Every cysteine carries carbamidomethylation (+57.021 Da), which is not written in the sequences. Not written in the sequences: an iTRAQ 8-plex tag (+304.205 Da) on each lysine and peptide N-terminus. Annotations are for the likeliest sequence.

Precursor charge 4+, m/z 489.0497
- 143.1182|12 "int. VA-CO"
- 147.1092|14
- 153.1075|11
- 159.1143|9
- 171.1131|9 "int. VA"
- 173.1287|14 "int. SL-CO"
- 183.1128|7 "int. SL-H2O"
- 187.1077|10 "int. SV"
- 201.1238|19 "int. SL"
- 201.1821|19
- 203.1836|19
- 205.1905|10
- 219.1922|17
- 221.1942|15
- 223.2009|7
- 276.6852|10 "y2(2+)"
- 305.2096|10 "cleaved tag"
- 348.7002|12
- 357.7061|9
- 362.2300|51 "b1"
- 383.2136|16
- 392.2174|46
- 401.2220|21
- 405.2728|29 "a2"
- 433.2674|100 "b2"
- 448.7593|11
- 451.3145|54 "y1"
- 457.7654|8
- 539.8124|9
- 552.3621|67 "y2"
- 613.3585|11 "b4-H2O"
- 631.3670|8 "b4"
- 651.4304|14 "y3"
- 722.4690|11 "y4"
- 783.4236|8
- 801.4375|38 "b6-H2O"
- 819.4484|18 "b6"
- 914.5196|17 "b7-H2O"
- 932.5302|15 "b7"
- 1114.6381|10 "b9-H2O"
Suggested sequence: GAPTTSLISVAVTK (almost certain)
Calculated mass: 1952.1768 Da
Precursor mass error: -3.6 ppm
Bond coverage: 9 of 13
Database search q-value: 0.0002
Neutral mass: 1952.170 Da

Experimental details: Sample organism: Capra hircus. Digestion of the proteins employed trypsin. Instrument | Q Exactive HF.